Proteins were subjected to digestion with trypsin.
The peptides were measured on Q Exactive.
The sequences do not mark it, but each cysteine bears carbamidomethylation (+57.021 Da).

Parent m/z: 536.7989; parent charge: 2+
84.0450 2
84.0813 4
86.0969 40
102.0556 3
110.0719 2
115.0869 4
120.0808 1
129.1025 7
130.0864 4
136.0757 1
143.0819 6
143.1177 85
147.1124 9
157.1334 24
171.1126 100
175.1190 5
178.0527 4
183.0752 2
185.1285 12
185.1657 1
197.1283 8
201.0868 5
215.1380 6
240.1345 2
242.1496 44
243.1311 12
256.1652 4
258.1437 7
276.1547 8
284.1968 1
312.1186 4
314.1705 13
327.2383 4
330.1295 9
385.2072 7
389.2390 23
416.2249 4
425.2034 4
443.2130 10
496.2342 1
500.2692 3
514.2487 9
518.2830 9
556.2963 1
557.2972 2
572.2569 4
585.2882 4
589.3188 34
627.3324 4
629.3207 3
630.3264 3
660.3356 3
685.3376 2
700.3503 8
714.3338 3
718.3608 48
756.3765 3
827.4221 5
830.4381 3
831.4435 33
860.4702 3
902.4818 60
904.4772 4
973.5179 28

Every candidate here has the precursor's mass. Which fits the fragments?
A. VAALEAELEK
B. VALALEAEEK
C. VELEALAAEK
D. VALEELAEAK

A, i.e. VAALEAELEK.

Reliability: near certain, 99%
Marked peaks: imm E-H2O 84.05, imm K-NH3 84.08, imm L/I 86.10, imm E 102.06, AA-CO internal 115.09, y1-H2O 129.10, y1-NH3 130.09, AA internal 143.08, a2 143.12, y1 147.11, AL-CO internal 157.13, b2 171.11, EA-H2O internal 183.08, AL internal 185.13, EA internal 201.09, b3 242.15, AAL internal 256.17, y2-H2O 258.14, y2 276.15, EAE-H2O internal 312.12, ALE internal 314.17, EAE internal 330.13, AALE internal 385.21, y3 389.24, y7++ 416.22, LEAE internal 443.21, y4-H2O 500.27, y4 518.28, y5 589.32, y6-H2O 700.35, y6 718.36, y7 831.44, y8 902.48, y9 973.52